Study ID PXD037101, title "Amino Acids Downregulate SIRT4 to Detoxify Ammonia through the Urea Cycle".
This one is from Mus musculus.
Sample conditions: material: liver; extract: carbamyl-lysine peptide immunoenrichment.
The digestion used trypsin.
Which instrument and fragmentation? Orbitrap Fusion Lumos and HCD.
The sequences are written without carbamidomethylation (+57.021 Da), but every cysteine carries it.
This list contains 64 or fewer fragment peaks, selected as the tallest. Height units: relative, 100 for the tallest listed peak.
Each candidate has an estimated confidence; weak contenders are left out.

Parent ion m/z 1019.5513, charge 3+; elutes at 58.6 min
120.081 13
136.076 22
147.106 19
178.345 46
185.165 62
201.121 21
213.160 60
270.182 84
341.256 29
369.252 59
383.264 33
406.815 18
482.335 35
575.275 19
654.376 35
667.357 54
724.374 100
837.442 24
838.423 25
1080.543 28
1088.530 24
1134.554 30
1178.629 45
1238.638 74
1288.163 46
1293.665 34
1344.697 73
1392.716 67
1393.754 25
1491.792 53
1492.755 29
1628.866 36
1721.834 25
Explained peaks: none
Best candidate: no reliable match